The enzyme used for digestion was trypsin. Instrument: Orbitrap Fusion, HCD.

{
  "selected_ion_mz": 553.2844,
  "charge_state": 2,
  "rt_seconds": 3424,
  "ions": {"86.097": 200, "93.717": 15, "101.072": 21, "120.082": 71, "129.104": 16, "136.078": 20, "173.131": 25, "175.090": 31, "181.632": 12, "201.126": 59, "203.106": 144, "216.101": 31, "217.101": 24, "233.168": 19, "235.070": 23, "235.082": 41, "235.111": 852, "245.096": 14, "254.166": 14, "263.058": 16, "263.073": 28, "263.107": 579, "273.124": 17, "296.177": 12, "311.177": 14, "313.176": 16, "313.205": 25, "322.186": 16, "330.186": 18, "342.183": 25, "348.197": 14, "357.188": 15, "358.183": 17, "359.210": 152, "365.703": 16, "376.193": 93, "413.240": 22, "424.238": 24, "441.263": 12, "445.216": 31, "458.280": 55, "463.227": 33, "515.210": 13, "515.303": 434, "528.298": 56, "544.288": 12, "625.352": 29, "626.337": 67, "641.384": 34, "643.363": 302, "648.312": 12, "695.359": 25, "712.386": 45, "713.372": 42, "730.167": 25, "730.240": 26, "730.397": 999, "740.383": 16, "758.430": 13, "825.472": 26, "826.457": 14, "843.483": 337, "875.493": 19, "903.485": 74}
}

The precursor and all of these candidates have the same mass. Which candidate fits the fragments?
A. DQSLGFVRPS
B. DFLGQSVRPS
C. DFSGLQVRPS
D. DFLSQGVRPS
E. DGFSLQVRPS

Select D (DFLSQGVRPS).

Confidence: near certain, 99%
Ions assigned: 86.10 -> immonium L/I; 101.07 -> immonium Q; 120.08 -> immonium F; 173.13 -> int(LS-CO); 201.13 -> int(LS); 203.11 -> y2+; 216.10 -> int(SQ); 235.11 -> a2+; 245.10 -> b2-H2O+; 254.17 -> int(RP); 263.11 -> b2+; 273.12 -> int(SQG); 313.18 -> y6-H2O++; 313.21 -> int(GVR); 322.19 -> y6++; 342.18 -> y3-NH3+; 348.20 -> a3+; 357.19 -> y7-NH3++; 358.18 -> b3-H2O+; 359.21 -> y3+; 365.70 -> y7++; 376.19 -> b3+; 413.24 -> y8-H2O++; 441.26 -> int(QGVR); 445.22 -> b4-H2O+; 458.28 -> y4+; 463.23 -> b4+; 515.30 -> y5+; 544.29 -> parent-H2O++; 625.35 -> y6-H2O+; 626.34 -> y6-NH3+; 643.36 -> y6+; 648.31 -> b6+; 712.39 -> y7-H2O+; 713.37 -> y7-NH3+; 730.40 -> y7+; 825.47 -> y8-H2O+; 826.46 -> y8-NH3+; 843.48 -> y8+; 875.49 -> a8+; 903.49 -> b8+